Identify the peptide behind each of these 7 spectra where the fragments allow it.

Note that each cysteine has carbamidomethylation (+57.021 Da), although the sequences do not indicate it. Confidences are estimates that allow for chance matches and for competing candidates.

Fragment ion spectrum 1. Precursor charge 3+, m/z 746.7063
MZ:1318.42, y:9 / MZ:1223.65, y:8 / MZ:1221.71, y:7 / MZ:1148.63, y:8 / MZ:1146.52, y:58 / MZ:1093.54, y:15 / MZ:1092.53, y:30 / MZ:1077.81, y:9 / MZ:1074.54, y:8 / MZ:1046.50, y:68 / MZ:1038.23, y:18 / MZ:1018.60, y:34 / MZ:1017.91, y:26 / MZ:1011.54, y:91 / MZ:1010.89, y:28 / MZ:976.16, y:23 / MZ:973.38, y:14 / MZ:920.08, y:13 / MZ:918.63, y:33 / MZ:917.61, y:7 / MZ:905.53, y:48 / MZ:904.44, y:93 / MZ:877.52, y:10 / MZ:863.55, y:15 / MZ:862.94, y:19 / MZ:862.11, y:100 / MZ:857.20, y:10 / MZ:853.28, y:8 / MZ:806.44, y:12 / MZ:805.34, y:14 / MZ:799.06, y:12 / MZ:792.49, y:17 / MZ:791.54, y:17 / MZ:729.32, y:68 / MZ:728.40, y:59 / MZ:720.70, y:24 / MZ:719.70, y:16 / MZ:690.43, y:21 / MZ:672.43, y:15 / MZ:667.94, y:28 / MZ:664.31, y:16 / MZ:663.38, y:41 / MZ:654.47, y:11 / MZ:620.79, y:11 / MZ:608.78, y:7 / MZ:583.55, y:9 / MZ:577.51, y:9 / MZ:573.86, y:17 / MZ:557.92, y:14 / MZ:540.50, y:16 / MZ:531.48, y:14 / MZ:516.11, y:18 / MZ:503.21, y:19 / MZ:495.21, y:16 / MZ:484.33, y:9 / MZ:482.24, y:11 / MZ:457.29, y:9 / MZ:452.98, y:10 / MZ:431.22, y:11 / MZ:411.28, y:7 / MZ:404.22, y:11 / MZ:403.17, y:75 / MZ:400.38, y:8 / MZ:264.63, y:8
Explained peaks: 1092.53 is y9, 620.79 is y10++ +F, 720.70 is y12++ +LS, 1146.52 is b9, 573.86 is b9++, 719.70 is b11++ +YE, 920.08 is b15++, 1046.50 is b17++ +PR, 1074.54 is y9-H2O, 1221.71 is y10-H2O, 918.63 is y15-H2O++, 1093.54 is y9 13C
Proposed peptides: {"[Formyl]-EQVEERLSFYETGEIPRK": "more likely than not, 80%"}
Neutral mass: 2237.097 Da

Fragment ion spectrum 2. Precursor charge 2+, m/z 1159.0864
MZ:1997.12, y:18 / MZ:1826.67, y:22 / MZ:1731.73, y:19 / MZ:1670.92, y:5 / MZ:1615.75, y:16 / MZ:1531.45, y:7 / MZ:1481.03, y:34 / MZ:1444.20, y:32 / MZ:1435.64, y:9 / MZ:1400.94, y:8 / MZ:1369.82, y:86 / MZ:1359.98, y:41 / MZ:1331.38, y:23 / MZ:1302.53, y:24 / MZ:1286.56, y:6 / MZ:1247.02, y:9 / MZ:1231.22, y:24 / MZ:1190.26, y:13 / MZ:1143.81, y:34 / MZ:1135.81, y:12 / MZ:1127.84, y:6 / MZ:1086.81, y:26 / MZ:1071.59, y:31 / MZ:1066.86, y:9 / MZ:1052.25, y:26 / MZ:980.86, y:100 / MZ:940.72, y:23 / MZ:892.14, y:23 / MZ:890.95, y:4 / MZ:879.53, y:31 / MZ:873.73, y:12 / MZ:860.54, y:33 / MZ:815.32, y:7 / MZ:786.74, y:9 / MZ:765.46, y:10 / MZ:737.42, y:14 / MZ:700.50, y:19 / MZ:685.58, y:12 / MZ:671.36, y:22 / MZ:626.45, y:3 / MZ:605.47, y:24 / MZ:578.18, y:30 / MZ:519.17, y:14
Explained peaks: 685.58 is y7, 873.73 is y9 +ST, 1086.81 is y12 +AAA, 1359.98 is y15 +GSE, 1731.73 is y18 +NEE, 980.86 is y20++ +EV, 700.50 is b6, 1231.22 is b11, 1531.45 is b15, 671.36 is y15-H2O++, 1615.75 is b16-NH3, 1302.53 is b12 or y14
Proposed peptides: {"[Delta:H(2)C(2)]-AFLEVNEEGSEAAASTAVVIAGR": "less likely, 35%"}
Neutral mass: 2316.158 Da

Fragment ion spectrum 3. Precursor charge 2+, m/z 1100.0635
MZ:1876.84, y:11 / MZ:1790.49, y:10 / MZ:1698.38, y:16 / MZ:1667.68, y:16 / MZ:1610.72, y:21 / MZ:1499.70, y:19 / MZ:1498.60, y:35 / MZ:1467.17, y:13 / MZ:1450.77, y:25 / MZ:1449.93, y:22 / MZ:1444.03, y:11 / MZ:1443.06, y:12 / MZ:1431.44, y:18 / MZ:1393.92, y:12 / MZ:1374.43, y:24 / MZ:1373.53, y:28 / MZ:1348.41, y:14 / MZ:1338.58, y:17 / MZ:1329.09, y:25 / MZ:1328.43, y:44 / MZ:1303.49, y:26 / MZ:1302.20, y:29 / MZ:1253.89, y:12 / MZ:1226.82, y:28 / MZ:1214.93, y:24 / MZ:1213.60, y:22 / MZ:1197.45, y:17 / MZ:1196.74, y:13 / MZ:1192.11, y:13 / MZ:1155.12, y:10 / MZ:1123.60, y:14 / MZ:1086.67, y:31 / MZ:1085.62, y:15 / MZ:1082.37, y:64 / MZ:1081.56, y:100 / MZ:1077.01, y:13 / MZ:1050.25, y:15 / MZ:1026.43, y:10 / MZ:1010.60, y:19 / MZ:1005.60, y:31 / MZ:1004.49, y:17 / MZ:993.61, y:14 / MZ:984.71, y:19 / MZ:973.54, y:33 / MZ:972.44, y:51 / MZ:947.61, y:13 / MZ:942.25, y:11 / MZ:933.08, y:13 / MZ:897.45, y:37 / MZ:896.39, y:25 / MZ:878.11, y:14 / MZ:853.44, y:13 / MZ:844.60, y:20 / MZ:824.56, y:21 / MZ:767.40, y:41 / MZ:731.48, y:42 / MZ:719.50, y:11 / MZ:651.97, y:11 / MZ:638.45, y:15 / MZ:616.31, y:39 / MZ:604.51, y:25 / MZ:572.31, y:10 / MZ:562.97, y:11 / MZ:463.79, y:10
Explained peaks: 616.31 is y5, 731.48 is y6 +D, 844.60 is y7 +L, 972.44 is y8 +Q, 1085.62 is y9 +L, 1213.60 is y10 +Q, 1328.43 is y11 +D, 1498.60 is y13 +GL, 572.31 is b5, 1610.72 is y14-NH3, 853.44 is b8-H2O, 1338.58 is b12-NH3, 1450.77 is b13-H2O, 973.54 is y8 13C, 1499.70 is y13 13C
Proposed peptides: {"LSEELQ[Deamidated]GLDQLQLDNDVLR": "about even, 55%", "LSEELQGLDQLQLDNDVLR picked at isotope +1": "less likely, 25%", "LSEELQGLDQLQ[Deamidated]LDNDVLR": "less likely, 5%"}
Neutral mass: 2198.112 Da

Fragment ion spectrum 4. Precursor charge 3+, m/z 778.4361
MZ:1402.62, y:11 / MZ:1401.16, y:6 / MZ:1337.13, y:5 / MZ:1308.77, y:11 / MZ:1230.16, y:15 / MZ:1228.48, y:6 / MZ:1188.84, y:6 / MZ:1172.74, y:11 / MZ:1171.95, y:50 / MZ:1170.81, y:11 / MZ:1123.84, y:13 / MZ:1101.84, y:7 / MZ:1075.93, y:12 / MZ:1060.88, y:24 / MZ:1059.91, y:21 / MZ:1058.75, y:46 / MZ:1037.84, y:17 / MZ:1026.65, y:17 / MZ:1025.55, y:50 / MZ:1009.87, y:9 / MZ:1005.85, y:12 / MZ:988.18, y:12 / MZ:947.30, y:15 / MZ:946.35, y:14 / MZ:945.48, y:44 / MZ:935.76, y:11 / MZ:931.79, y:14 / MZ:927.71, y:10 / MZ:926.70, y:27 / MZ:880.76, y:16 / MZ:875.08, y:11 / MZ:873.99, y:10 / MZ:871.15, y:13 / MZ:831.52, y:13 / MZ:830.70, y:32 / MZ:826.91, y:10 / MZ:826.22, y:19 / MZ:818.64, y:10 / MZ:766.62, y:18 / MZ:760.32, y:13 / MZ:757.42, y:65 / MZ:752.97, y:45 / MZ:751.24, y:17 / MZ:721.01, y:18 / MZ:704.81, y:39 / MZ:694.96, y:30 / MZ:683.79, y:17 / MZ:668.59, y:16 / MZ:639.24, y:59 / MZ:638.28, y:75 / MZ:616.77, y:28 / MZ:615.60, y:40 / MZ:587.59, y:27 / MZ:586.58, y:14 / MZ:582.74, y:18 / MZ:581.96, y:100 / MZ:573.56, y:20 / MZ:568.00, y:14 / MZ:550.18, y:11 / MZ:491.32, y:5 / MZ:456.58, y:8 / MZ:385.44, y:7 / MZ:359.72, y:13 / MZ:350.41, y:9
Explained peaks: 683.79 is y6, 830.70 is y7 +F, 945.48 is y8 +D, 1058.75 is y9 +L, 1171.95 is y10 +L, 1308.77 is y11 +H, 704.81 is y12++ +V, 587.59 is b5, 926.70 is b8 +PLE, 1025.55 is b9 +V, 581.96 is b10++ +H, 638.28 is b11++ +L, 694.96 is b12++ +L, 1037.84 is b18++, 586.58 is y5 or y10++, 931.79 is y16++ or b16++, 988.18 is b17++ or y17++, 831.52 is y7 13C, 927.71 is b8 13C, 946.35 is y8 13C, 1026.65 is b9 13C, 1059.91 is y9 13C
Proposed peptides: {"[Delta:H(2)C(2)]-KGM[Oxidation]LDPLEVHLLDFPNIVIK": "more likely than not, 65%"}
Neutral mass: 2332.286 Da

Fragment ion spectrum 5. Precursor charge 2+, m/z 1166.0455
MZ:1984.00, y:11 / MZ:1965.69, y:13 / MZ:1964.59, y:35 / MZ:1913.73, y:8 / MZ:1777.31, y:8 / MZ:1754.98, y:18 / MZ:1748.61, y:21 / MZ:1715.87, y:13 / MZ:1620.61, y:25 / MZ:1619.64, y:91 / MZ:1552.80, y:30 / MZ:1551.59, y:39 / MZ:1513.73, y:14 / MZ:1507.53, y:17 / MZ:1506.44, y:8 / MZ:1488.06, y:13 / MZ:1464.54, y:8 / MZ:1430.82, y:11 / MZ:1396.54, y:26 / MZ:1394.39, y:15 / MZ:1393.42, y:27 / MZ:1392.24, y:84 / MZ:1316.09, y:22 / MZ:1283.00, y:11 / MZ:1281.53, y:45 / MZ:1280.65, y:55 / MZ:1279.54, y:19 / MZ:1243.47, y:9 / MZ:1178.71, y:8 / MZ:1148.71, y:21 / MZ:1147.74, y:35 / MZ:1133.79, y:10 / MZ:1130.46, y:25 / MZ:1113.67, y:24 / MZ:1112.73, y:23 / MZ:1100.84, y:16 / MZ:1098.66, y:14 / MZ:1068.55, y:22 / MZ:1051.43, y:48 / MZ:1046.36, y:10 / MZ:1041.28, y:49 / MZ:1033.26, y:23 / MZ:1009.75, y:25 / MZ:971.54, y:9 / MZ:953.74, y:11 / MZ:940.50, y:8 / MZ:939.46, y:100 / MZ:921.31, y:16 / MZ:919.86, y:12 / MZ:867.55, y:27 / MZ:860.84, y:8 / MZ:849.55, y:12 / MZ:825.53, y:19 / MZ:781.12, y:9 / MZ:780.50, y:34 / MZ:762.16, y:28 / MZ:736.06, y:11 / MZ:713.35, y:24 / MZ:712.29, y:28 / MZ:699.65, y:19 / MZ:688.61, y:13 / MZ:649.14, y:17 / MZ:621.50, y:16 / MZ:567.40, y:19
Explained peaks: 712.29 is y6, 825.53 is y7 +I, 939.46 is y8 +N, 1280.65 is y11 +DLI, 1464.54 is y13 +AI, 1551.59 is y14 +S, 1984.00 is y18, 780.50 is b7, 867.55 is b8 +S, 1051.43 is b10 +AI, 1279.54 is b12 +DL, 1506.44 is b14 +IN, 1619.64 is b15 +I, 1748.61 is b16 +E, 649.14 is b6-H2O, 762.16 is b7-H2O, 921.31 is y8-H2O or b9-NH3, 940.50 is y8 13C, 1281.53 is y11 13C, 1620.61 is b15 13C
Proposed peptides: {"[Acetyl]-SSMGM[Oxidation]DISAIDLINIESFSSR": "about even, 60%", "[Acetyl]-SSM[Oxidation]GMDISAIDLINIESFSSR": "less likely, 25%"}
These differ only in where the modification sits.
Neutral mass: 2330.076 Da

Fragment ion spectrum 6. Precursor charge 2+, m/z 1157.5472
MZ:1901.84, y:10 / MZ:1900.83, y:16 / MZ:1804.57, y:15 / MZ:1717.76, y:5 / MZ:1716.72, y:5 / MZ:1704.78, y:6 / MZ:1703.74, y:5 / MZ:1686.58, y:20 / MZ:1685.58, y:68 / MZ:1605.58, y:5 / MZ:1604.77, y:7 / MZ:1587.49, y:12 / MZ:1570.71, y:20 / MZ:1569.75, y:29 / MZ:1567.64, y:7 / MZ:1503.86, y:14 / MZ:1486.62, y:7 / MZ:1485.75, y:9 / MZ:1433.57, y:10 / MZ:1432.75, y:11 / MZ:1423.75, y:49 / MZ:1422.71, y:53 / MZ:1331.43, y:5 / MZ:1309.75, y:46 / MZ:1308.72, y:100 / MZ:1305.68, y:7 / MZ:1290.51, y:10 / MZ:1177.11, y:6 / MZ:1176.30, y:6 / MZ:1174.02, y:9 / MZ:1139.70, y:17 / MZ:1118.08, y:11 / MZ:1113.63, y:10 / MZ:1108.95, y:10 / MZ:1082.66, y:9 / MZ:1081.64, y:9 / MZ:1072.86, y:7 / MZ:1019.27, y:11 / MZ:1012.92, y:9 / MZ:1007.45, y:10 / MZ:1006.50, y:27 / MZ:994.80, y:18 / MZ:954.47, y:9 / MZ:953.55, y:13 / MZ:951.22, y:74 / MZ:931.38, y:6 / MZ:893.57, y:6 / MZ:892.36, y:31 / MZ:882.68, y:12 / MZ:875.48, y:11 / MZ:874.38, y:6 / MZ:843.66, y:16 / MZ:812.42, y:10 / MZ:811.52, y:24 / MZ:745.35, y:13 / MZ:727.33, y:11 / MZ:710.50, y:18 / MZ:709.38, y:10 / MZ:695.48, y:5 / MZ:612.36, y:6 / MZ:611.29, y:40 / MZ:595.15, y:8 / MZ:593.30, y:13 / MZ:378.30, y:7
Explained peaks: 611.29 is y5, 710.50 is y6 +V, 811.52 is y7 +T, 882.68 is y8 +A, 953.55 is y9 +A, 1082.66 is y10 +E, 1308.72 is y12 +PE, 1422.71 is y13 +N, 1569.75 is y14 +F, 1716.72 is y15 +F, 1900.83 is y17 +PS, 951.22 is y17++, 994.80 is y18++ +S, 745.35 is b7, 892.36 is b8 +F, 1006.50 is b9 +N, 1432.75 is b13, 1503.86 is b14 +A, 1604.77 is b15 +T, 1703.74 is b16 +V, 593.30 is y5-H2O, 727.33 is b7-H2O, 874.38 is b8-H2O, 875.48 is b8-NH3, 1485.75 is b14-H2O, 612.36 is y5 13C, 812.42 is y7 13C, 954.47 is y9 13C, 1007.45 is b9 13C, 1309.75 is y12 13C, 1423.75 is y13 13C, 1433.57 is b13 13C, 1570.71 is y14 13C, 1605.58 is b15 13C, 1704.78 is b16 13C, 1717.76 is y15 13C, 1901.84 is y17 13C
Proposed peptides: {"[Delta:H(2)C(2)]-EGNSPSFFNPEEAATVTSYLK": "more likely than not, 75%"}
Neutral mass: 2313.080 Da

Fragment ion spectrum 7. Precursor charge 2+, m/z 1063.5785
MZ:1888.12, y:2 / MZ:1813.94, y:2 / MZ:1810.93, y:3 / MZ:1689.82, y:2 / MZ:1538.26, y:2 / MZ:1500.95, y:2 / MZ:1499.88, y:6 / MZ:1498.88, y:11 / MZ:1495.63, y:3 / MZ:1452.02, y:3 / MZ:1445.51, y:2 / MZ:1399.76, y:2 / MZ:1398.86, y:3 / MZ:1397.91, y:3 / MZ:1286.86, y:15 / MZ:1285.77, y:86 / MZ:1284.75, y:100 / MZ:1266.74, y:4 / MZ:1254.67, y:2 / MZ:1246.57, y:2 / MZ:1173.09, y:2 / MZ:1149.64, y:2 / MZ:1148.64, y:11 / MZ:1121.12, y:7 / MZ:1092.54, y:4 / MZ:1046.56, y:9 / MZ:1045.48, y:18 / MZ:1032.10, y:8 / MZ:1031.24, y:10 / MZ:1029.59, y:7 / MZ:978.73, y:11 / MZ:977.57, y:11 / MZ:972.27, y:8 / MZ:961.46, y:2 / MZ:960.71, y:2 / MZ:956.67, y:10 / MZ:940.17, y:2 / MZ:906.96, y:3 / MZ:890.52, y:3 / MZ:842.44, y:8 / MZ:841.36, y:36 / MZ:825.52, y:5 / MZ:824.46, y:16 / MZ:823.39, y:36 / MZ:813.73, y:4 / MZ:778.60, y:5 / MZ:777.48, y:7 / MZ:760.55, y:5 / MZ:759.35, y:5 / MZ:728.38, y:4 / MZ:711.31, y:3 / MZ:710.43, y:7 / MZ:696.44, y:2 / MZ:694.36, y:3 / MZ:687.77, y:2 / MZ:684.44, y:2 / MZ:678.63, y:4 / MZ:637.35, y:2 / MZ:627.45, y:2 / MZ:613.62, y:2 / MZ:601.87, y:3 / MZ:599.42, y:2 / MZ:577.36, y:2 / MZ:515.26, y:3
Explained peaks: 684.44 is y6, 977.57 is y9 +PPV, 1284.75 is y12 +PPL, 1397.91 is y13 +I, 1498.88 is y14 +T, 728.38 is b6, 841.36 is b7 +I, 1148.64 is b10 +PPL, 1266.74 is y12-H2O, 710.43 is b6-H2O, 823.39 is b7-H2O, 824.46 is b7-H2O 13C, 842.44 is b7 13C, 1149.64 is b10 13C, 1285.77 is y12 13C, 1398.86 is y13 13C, 1499.88 is y14 13C
Proposed peptides: {"NHM[Oxidation]DITIPPLPPVAPEVLR picked at isotope +1": "highly likely, 85%"}
Bonds covered: 5 of 18 | Neutral mass: 2125.142 Da (M+1 peak) | Residues whose order the peaks leave open: N1-I5, P8-L10, P11-V13, A14-R19

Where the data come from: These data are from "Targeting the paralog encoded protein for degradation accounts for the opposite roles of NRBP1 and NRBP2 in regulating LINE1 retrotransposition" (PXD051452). Source species: Homo sapiens. Digestion protease: trypsin. The fragment scans are low resolution (about ±0.5 m/z).